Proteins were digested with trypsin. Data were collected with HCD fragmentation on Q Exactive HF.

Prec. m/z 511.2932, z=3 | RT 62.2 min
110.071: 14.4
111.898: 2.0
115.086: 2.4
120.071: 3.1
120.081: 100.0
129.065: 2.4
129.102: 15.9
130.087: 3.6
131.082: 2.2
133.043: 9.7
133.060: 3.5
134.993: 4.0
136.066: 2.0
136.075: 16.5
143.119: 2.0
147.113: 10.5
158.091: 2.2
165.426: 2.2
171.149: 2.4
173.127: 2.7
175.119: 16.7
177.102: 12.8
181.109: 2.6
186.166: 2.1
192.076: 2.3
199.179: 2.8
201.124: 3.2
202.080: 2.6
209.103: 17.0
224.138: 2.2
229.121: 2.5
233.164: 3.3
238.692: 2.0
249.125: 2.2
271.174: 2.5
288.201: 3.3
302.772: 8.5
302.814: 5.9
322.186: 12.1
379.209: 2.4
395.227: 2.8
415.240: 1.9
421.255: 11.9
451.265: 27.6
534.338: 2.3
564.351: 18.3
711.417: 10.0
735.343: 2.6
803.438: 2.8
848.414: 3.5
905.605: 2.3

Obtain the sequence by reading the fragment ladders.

The precursor m/z of 511.2932 at charge 3+ translates to a neutral mass of 1530.858 Da.

Starting from water plus a proton (19.018), the y series reads from the C-terminus:
y1 175.119: +156.101 = R
y2 288.201: +113.082 = L/I
y3 451.265: +163.064 = Y
y4 564.351: +113.086 = L/I
y5 711.417: +147.066 = F
MH+ exceeds the last y ion by 820.45, corresponding to an unread stretch

b series, N-terminal end first, starting from the mass of a proton (1.007):
b2 209.103: +208.096 = a gap that may be A + H (this step gives no order)
b3 322.186: +113.083 = L/I
b4 421.255: +99.069 = V
b5 534.338: +113.083 = L/I

b 534.338 plus y 711.417 differs from the neutral mass plus two protons by 287.12 = a gap that may be T + W (this step gives no order)

These steps get as far as <gap 208.096>LVL<gap 287.12>FLYLR, leaving the gaps open. Any L could be I.

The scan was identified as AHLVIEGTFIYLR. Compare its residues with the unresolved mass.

AH weighs 208.096, for the gap of 208.096.
EGT weighs 287.112, for the gap of 287.12.
The whole peptide comes to 1530.856 Da, against 1530.858 measured.

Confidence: very strong, 99%
Interpreted peaks: {"Imm-F": 120.081, "y3": 451.265, "y4": 564.351, "b2": 209.103, "y1": 175.119, "Imm-Y": 136.075, "Imm-H": 110.071, "b3": 322.186, "b4": 421.255, "y5": 711.417, "y2": 288.201, "b8-18": 803.438, "a2": 181.109, "y2-17": 271.174, "b5": 534.338, "y1-17": 158.091, "TF internal": 249.125}